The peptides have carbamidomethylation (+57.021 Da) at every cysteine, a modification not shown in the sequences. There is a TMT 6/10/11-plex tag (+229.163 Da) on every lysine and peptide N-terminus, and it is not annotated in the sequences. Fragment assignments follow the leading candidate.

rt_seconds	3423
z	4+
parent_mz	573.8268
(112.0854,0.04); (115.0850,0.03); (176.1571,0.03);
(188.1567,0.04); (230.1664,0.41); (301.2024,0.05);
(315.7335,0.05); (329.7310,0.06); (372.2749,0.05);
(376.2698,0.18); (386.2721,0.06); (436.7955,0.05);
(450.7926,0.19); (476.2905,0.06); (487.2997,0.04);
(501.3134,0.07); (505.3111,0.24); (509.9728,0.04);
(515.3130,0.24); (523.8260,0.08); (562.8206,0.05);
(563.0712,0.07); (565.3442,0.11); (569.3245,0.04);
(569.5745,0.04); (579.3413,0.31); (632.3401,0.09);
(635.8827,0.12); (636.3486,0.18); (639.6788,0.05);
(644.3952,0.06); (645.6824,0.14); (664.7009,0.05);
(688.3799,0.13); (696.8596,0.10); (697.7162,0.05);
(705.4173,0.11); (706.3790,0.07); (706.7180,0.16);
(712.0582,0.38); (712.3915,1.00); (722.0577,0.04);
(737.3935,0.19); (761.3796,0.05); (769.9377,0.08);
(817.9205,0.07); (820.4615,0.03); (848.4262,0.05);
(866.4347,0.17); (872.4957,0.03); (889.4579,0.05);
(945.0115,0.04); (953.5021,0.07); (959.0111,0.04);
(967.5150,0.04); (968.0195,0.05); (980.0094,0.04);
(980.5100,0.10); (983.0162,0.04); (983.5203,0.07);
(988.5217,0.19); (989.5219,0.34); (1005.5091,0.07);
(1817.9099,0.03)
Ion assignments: 112.0854 -> imm(R-NH3), 230.1664 -> whole tag, 301.2024 -> b1, 329.7310 -> b2^2, 376.2698 -> y1, 386.2721 -> b3^2, 450.7926 -> b4^2, 476.2905 -> b8^3, 487.2997 -> y2-H2O, 505.3111 -> y2, 515.3130 -> b5^2, 569.3245 -> precursor-H2O^4, 569.5745 -> precursor-NH3^4, 579.3413 -> b6^2, 632.3401 -> y8^2, 635.8827 -> b7^2, 636.3486 -> y3, 639.6788 -> b12^3, 664.7009 -> y12^3, 696.8596 -> y9^2, 705.4173 -> b8-NH3^2, 737.3935 -> y4, 761.3796 -> y10^2, 769.9377 -> b9-NH3^2, 817.9205 -> y11^2, 820.4615 -> b10-NH3^2, 848.4262 -> y5-H2O, 866.4347 -> y5, 959.0111 -> b12^2, 1005.5091 -> y6-NH3
Best candidate: AKLEEQLRETMEK (0.99)
Modified residues: only the fixed ones; Precursor error: -15.1 ppm; Bonds covered: 12 of 12; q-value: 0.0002; Protein match: GrpE protein homolog 1, mitochondrial (Grpel1, Q99LP6); Organism: Mus musculus; Observed mass: 2291.278 Da; Residues the ladder does not order: none

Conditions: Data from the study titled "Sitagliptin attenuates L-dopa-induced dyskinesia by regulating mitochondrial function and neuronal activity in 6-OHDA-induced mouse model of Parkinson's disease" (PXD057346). The sample was sourced from Mus musculus. Experimental condition: run type: fraction series; material: striatum; mixed conditions: vehicle + L-dopa and sitagliptin + L-dopa; fraction: fraction 05. Proteolysis was carried out with trypsin. The instrument in this experiment was Orbitrap Exploris 240; ions were fragmented by HCD.